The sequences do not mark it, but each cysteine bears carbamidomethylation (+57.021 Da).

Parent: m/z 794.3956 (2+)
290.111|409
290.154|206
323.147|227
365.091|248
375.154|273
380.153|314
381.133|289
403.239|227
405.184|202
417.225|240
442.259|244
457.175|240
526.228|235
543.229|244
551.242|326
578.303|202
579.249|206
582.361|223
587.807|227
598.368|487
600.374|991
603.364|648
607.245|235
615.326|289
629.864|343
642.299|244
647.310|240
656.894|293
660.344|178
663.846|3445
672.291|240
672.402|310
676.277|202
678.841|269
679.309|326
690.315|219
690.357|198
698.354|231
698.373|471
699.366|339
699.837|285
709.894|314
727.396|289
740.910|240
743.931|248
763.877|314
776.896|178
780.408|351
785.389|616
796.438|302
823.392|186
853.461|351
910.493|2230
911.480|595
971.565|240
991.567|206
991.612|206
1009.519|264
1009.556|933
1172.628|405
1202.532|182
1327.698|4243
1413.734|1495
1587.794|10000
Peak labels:
m/z 603.364: y5
m/z 853.461: y7 +SY
m/z 910.493: y8 +G
m/z 1009.556: y9 +V
m/z 1172.628: y10 +Y
m/z 615.326: y11++ +G
m/z 663.846: y12++ +P
m/z 1413.734: y13 +S
m/z 579.249: b6
m/z 578.303: y10-NH3++
m/z 698.354: y13-H2O++
m/z 785.389: parent-H2O++
m/z 1587.794: parent
m/z 405.184: internal SPGY
Potential peptides: {"SSSPGYVGSYSVNKR": "99%"}
Modifications: none
Formula: C68H106N20O24
Theoretical neutral mass: 1586.7689 Da
Precursor mass error: +4.9 ppm
Explained intensity: 54%
Precursor neutral mass: 1586.777 Da
Order taken from the database: S9-Y10, S11-R15

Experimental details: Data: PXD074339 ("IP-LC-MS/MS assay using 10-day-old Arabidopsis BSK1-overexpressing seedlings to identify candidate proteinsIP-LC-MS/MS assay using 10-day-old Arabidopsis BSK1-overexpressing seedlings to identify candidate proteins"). In terms of species, the sample is from Arabidopsis thaliana. Conditions of this sample: material: seedlings; time: 10 days; extract: anti-GFP immunoprecipitation. Digestion of the proteins employed trypsin. Peptides were fragmented with CID and the spectra were recorded on timsTOF Pro.